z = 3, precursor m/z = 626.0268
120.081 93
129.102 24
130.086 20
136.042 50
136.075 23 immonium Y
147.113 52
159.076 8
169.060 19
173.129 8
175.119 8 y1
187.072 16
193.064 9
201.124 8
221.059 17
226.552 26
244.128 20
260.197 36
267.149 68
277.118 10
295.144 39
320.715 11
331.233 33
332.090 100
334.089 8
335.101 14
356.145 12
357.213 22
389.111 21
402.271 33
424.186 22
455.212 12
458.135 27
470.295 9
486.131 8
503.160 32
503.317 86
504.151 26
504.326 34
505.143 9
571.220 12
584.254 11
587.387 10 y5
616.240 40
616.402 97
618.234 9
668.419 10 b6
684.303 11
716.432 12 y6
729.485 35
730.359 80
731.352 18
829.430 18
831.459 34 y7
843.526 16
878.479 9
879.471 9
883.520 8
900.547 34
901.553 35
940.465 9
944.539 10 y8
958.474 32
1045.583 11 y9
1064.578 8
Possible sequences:
  KRAQAIYTIDELSVLR (high)
Theoretical neutral mass: 1875.0578 Da; Intensity explained: 7%; Protein match: Hydrogenase, Fe-only (Ferpe_0292, H9UA90); Location: 521-536; Organism: Fervidobacterium pennivorans
Probably mixed in: FFEVPEEVEK (2+), giving 147.11 (y1), 295.14 (b2), 424.19 (b3), 730.36 (y6), 829.43 (y7), 958.47 (y8)

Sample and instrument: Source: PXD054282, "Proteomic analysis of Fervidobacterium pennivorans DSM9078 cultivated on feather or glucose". The sample was sourced from Fervidobacterium pennivorans DSM 9078. Conditions of this sample: strain: DSM 9078; genome: CP003260. Cleavage enzyme: trypsin. Instrument for these spectra: Orbitrap Exploris 480.